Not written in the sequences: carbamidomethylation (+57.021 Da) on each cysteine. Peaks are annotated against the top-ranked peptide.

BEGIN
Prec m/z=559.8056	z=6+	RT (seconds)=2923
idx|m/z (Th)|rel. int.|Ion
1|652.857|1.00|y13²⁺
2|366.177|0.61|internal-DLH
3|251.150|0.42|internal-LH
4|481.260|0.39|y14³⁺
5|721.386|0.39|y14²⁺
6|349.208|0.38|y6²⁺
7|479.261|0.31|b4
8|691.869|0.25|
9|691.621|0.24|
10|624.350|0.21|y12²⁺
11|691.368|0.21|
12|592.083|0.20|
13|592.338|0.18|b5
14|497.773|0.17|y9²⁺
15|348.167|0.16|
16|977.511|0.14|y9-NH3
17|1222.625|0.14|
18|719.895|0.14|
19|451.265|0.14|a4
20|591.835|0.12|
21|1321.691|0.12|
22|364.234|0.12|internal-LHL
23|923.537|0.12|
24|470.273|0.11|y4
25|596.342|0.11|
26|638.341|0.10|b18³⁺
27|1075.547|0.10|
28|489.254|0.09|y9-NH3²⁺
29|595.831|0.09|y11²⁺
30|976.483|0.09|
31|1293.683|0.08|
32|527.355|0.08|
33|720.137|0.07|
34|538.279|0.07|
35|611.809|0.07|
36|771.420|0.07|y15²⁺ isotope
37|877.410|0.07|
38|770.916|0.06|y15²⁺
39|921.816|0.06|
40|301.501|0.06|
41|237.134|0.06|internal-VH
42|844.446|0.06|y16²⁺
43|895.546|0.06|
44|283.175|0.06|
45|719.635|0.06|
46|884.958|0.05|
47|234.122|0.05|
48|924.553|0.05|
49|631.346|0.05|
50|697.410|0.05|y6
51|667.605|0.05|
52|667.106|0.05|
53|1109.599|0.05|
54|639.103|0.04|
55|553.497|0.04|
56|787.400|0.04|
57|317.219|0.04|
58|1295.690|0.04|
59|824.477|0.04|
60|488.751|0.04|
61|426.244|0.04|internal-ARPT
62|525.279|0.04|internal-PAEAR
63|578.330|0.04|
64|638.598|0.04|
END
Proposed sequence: IDLHLPDADGPRPAVVFVHGGPVPAEARPTPR
P(correct): 0.85
PTMs: none | Molecular formula: C151H237N45O42 | Backbone bonds with an ion: 11 of 31 | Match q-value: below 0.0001 | Neutral mass: 3352.790 Da | Order not fixed by the main ion series: I1-H4, P6-V16, P22-V23, P24-E26, A27-R28, P29-R32

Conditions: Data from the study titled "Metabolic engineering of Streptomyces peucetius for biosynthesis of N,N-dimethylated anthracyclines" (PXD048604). Sample origin: Streptomyces peucetius subsp. caesius. The digesting enzyme was trypsin. The peptide ions were fragmented by HCD; the mass spectrometer was Q Exactive HF.